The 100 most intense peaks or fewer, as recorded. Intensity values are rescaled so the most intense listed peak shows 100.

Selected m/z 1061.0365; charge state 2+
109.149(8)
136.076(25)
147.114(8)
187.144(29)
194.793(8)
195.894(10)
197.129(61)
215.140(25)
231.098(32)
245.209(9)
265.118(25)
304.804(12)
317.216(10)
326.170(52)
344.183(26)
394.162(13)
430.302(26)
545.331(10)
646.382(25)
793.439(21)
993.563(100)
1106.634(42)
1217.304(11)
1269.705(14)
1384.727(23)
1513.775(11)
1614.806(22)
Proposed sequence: ITEYTEDYISLFTDLAVK
Confidence: 99%
Modified residues: none; Precursor error: +0.9 ppm; Explained intensity: 91%; Backbone bonds with an ion: 14 of 17; Protein's organism: Bacillus subtilis; Precursor neutral mass: 2120.058 Da; Residues the ladder does not order: I1-T2, S10-L11, A16-V17
Fragment assignments: 136.08 = imm. Y, 147.11 = y1, 187.14 = a2, 197.13 = b2-H2O, 215.14 = b2, 231.10 = int. TE, 265.12 = int. YT, 317.22 = y3, 326.17 = b3-H2O, 344.18 = b3, 394.16 = int. TEY, 430.30 = y4, 545.33 = y5, 646.38 = y6, 793.44 = y7, 993.56 = y9, 1106.63 = y10, 1269.71 = y11, 1384.73 = y12, 1513.78 = y13, 1614.81 = y14

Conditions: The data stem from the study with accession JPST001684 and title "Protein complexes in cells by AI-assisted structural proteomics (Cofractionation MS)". Source organism: Bacillus subtilis subsp. subtilis str. 168. Sample conditions: strain: 168. Proteolytic enzyme: trypsin. Recorded on Q Exactive.